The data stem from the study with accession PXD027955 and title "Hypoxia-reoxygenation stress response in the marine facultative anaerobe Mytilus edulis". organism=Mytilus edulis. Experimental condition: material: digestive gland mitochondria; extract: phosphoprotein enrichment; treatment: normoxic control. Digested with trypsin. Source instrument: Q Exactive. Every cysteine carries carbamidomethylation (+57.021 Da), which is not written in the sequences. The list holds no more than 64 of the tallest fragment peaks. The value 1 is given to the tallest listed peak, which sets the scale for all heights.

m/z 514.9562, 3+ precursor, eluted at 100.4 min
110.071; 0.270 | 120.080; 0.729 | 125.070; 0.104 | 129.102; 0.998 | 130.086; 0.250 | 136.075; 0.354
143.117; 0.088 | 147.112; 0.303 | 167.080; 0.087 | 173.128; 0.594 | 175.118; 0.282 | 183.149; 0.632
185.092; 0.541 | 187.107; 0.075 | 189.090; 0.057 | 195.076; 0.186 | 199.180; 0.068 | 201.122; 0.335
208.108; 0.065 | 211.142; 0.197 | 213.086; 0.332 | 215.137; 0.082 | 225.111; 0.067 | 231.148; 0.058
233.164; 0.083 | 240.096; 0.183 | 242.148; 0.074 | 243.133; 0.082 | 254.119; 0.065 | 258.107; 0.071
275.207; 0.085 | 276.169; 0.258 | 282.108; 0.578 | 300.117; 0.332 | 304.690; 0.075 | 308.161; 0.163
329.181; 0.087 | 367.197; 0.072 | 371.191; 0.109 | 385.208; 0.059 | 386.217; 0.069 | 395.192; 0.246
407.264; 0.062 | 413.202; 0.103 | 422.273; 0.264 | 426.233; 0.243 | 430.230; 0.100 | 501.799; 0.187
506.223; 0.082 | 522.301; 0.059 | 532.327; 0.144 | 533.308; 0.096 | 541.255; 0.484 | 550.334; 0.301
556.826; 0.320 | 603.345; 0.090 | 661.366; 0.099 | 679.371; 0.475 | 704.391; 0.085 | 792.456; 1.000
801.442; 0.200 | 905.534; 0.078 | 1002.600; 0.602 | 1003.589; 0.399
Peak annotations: 147.112 is y(1) +K; 275.207 is y(2) +K; 422.273 is y(3) +F; 550.334 is y(4) +Q; 679.371 is y(5) +E; 792.456 is y(6) +L; 905.534 is y(7) +I; 1002.600 is y(8) +P; 501.799 is y(8)++; 213.086 is b(2) +DP; 300.117 is b(3) +S; 413.202 is b(4) +I; 541.255 is b(5) +Q; 129.102 is y(1)-H2O; 130.086 is y(1)-NH3; 533.308 is y(4)-NH3; 661.366 is y(5)-H2O; 556.826 is y(9)-H2O++; 195.076 is b(2)-H2O; 282.108 is b(3)-H2O; 395.192 is b(4)-H2O; 185.092 is a(2); 385.208 is a(4); 173.128 is internal SI-CO; 183.149 is internal PI-CO; 201.122 is internal SI; 211.142 is internal PI; 215.137 is internal LE-CO; 240.096 is internal EQ-H2O; 242.148 is internal IQ; 243.133 is internal LE; 258.107 is internal EQ; 276.169 is internal FK; 329.181 is internal SIQ; 371.191 is internal LEQ; 426.233 is internal PSIQ; 120.080 is Imm-F
Best candidate: DPSIQPILEQFKK
Probability: 99%
Also possible: none in contention
Formula: C71H115N17O21; Bond coverage: 11 of 12; From protein: PrlC (MEDL_37954, A0A8S3SVN8); Neutral mass: 1541.847 Da; Order not shown by the fragments: D1-P2